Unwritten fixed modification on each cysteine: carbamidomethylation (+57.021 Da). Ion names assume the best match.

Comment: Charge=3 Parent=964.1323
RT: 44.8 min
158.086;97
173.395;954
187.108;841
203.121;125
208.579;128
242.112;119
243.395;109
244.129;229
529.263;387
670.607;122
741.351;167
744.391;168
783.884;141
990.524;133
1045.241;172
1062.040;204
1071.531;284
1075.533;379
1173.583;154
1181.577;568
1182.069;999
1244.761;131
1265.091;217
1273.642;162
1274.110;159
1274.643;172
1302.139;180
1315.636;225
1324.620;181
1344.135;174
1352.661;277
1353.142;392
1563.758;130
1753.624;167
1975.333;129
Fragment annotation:
mz,ion
187.11,y2 +PA
244.13,y3 +G
529.26,y6 +PST
741.35,y8 +PD
1071.53,b9
1075.53,b20++
1181.58,b22++ +PD
1352.66,b26++
1265.09,b24-NH3++
1315.64,b25-NH3++
1344.14,b26-NH3++
203.12,a2
1182.07,b22++ isotope
Rank 1: MVQDFSLLHPLIDGHGNFGAPDPSTGPA
Posterior probability: 60%
Neutral mass: 2889.375 Da

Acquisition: Biological source: Ferrimicrobium acidiphilum DSM 19497. enzyme=trypsin. How were the spectra acquired? On Orbitrap Fusion, using HCD.